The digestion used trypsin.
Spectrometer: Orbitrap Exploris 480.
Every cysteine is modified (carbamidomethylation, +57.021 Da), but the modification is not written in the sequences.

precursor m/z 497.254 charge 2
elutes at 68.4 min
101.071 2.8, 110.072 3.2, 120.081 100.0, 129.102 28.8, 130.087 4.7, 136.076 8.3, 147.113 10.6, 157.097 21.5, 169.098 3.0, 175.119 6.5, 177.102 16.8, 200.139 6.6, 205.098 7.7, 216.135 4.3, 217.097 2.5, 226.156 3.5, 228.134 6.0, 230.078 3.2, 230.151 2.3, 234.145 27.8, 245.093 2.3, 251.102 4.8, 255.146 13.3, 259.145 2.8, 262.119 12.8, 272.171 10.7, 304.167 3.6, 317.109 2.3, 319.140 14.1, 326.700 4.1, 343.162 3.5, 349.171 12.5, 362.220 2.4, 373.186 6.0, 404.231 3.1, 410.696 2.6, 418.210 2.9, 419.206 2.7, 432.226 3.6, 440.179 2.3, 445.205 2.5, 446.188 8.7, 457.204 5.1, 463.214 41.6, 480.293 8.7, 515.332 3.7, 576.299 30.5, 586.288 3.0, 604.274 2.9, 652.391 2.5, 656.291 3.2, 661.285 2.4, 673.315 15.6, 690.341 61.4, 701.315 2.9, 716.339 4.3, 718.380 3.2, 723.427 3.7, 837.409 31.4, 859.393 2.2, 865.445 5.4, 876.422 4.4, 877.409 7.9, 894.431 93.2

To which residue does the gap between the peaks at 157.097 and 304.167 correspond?
That is a gap of 147.070, so it matches phenylalanine (F) (residue mass 147.068).

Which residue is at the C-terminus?
Lysine, K.

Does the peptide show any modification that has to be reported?
Modifications to report: none.

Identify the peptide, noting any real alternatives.
VGFNINDSK, probability 99%

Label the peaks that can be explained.
120.081 (Imm-F) | 129.102 (a2) | 130.087 (y1-NH3) | 147.113 (y1) | 157.097 (b2) | 177.102 (internal GF-CO) | 200.139 (internal NI-CO) | 205.098 (internal GF) | 216.135 (y2-H2O) | 228.134 (internal NI) | 230.078 (internal ND) | 234.145 (y2) | 262.119 (internal FN) | 304.167 (b3) | 317.109 (internal NDS) | 319.140 (internal GFN) | 343.162 (internal IND) | 349.171 (y3) | 410.696 (y7-NH3++) | 418.210 (b4) | 419.206 (y7++) | 432.226 (internal GFNI) | 445.205 (y4-H2O) | 446.188 (y4-NH3) | 457.204 (internal NIND) | 463.214 (y4) | 576.299 (y5) | 673.315 (y6-NH3) | 690.341 (y6) | 837.409 (y7) | 876.422 (y8-H2O) | 877.409 (y8-NH3) | 894.431 (y8)

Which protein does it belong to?
UPF0674 endoplasmic reticulum membrane protein YNR021W (YNR021W, P53723), residues 93 to 101.

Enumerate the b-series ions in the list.
b2, b3 and b4.